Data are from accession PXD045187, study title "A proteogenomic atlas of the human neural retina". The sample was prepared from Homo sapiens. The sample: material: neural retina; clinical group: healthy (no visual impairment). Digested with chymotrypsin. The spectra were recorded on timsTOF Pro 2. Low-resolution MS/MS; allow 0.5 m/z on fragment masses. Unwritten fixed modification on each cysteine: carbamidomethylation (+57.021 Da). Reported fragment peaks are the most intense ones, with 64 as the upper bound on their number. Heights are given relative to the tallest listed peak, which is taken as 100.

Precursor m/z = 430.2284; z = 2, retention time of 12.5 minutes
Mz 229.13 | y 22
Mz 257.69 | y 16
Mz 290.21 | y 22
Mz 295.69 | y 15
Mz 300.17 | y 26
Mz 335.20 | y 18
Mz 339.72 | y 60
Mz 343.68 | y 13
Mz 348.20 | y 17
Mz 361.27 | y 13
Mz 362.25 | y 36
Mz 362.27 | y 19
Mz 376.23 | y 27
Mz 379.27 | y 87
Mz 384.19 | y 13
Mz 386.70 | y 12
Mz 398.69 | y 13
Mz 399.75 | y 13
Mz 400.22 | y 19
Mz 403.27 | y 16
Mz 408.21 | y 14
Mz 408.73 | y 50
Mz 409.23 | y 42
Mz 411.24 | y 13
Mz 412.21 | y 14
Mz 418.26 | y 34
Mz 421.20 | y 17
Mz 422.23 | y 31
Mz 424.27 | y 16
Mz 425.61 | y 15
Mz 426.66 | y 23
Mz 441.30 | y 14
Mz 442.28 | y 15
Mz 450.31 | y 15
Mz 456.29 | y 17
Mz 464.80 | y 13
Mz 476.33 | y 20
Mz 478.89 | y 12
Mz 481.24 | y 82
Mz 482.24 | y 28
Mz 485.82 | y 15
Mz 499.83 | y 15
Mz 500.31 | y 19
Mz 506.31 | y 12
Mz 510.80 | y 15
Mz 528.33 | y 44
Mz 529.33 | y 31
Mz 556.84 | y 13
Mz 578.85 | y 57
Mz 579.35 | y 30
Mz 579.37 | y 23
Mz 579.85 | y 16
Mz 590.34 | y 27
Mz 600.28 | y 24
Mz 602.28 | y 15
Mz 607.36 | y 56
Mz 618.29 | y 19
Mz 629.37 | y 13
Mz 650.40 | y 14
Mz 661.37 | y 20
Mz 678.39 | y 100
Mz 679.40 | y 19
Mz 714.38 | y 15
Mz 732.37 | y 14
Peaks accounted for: 384.19 y(3); 481.24 y(4); 618.29 y(5); 379.27 b(3); 476.33 b(4); 607.36 b(5); 678.39 b(6); 339.72 b(6)++; 361.27 b(3)-H2O; 362.25 b(3)-NH3; 590.34 b(5)-NH3; 661.37 b(6)-NH3; 421.20 precursor-H2O++; 482.24 y(4) 13C; 679.40 b(6) 13C
Best candidate: KIHPMAY
Confidence in the match: 99%
Precursor mass error: +0.1 ppm; Protein's organism: Homo sapiens; Precursor neutral mass: 858.442 Da; Stretches of unproven order: K1-I2